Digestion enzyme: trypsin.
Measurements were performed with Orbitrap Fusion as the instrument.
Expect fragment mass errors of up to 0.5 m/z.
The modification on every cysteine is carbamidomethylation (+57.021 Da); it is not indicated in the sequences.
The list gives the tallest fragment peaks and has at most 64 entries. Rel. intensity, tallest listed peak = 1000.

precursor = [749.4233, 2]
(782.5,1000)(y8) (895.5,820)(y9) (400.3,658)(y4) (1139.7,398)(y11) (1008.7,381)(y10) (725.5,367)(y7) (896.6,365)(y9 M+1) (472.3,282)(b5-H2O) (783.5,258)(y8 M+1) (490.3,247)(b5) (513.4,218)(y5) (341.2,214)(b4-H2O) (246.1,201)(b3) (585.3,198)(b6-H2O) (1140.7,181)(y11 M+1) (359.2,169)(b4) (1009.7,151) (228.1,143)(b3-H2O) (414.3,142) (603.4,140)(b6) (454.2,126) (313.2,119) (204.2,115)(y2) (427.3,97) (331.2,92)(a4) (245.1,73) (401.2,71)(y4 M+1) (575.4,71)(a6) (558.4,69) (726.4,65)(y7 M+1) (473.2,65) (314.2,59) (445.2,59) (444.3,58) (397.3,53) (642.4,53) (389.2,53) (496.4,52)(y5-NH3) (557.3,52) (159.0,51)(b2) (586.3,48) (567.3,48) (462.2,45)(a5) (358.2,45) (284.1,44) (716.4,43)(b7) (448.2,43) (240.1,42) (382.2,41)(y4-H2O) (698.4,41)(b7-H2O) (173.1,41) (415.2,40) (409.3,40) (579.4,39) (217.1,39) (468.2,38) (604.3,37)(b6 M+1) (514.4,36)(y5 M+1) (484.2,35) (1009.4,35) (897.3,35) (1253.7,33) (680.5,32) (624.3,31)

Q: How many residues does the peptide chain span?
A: 15 residues in total.

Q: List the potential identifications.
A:
1) TGSIMIIGPDLPVGK, very high, 99%

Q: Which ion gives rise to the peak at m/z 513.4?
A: m/z 513.4 is labelled y5, which refers to the last 5 residues (LPVGK), charge 1+.

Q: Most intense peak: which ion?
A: m/z 782.5 is assigned as y8, that is, the last 8 residues (GPDLPVGK), charge 1+.